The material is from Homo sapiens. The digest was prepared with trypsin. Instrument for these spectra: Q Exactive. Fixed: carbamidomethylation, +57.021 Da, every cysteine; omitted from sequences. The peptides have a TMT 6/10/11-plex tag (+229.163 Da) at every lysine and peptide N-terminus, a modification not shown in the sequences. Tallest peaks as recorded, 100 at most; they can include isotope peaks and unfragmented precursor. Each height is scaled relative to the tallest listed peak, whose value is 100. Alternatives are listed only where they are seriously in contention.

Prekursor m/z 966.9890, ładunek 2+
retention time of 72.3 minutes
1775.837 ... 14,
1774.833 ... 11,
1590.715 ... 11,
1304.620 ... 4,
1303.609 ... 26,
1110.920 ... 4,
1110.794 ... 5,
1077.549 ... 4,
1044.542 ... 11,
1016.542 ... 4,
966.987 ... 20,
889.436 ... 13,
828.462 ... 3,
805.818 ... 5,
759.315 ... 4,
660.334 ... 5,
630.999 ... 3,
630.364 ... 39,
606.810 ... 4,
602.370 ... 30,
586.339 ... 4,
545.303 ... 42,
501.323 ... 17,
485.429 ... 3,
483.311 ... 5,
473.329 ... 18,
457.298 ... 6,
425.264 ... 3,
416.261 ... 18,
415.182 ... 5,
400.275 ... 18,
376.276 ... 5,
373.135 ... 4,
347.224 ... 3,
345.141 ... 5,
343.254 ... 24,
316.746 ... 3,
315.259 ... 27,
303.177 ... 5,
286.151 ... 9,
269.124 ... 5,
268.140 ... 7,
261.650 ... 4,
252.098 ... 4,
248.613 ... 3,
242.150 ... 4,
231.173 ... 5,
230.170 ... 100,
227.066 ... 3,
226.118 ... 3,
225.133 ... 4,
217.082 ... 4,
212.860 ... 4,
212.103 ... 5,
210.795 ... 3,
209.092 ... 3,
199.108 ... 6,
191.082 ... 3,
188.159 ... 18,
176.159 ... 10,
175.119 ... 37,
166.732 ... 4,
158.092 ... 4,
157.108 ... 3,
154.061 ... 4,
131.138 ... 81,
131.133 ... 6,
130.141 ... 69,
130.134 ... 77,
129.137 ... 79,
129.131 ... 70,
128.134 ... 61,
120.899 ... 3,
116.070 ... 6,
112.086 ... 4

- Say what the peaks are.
  175.119 = y1 | 303.177 = y2 | 416.261 = y3 | 545.303 = y4 | 660.334 = y5 | 889.436 = y7 | 1303.609 = y11 | 1590.715 = y14 | 343.254 = b1 | 400.275 = b2 | 501.323 = b3 | 630.364 = b4 | 828.462 = b6 | 1044.542 = b8 | 157.108 = y1-18 | 158.092 = y1-17 | 286.151 = y2-17 | 483.311 = b3-18 | 315.259 = a1 | 473.329 = a3 | 602.370 = a4 | 1016.542 = a8 | 966.987 = p^2+ | 199.108 = int PT | 217.082 = int SE | 242.150 = int LQ | 345.141 = int TQD | 373.135 = int QDE | 415.182 = int EPTS | 112.086 = imm(R-17) | 230.170 = cleaved tag | 128.134 = reporter ion | 129.131 = reporter ion | 129.137 = reporter ion | 130.134 = reporter ion | 130.141 = reporter ion | 131.133 = reporter ion | 131.138 = reporter ion | 231.173 = cleaved tag M+1 | 1304.620 = y11 M+1

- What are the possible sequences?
    LGTEPTSETQDELQR | high

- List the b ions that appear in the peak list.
  b1, b2, b3, b4, b6 and b8.

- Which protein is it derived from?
  Nuclear valosin-containing protein-like (NVL, O15381), residues 516 to 530.

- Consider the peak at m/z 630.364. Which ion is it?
  m/z: 630.364 | Ion: b4 | Description: the first 4 residues (LGTE), charge 1+

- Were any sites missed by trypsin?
  It has none.